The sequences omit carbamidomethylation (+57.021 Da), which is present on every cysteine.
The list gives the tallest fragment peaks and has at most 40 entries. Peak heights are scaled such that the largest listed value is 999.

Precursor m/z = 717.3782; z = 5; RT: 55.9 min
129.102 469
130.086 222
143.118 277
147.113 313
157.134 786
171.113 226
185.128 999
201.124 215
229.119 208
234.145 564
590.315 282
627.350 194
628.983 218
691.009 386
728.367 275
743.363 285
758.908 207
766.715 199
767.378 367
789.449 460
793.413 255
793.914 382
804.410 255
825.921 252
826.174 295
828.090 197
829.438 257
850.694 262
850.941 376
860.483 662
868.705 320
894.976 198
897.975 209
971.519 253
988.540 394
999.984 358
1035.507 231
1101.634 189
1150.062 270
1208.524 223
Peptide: IAVEAQNKYERELMLHAADVEALQAAKEQVSK
ID confidence: very likely
Formula: C155H256N44O51S; Bonds covered: 13 of 31; Source protein: Nucleoprotein TPR (TPR, P12270); Location: 1074-1105; Taxon: Homo sapiens; Measured neutral mass: 3581.855 Da
Fragment matches: y1 147.113 | y2 234.145 | y5 590.315 | y7 789.449 | y8 860.483 | y9 988.540 | y10 1101.634 | y15²⁺ 793.914 | y16²⁺ 829.438 | y17²⁺ 897.975 | b2 185.128 | b15²⁺ 894.976 | b19³⁺ 728.367 | b21³⁺ 804.410 | b22³⁺ 828.090 | y1-H2O 129.102 | y1-NH3 130.086 | y9-NH3 971.519 | a2 157.134 | int(AV-CO) 143.118 | int(AV) 171.113 | int(VE-CO) 201.124 | int(VE) 229.119

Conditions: The analysed material came from Homo sapiens. Sample details: clinical group: histologically normal; time: fetal; material: ovary; extract: basic reversed-phase peptide fractionation; method: basic reversed-phase fractionation, LTQ Orbitrap Elite; fraction: 12. Proteins were digested with trypsin. The experiment used HCD for fragmentation.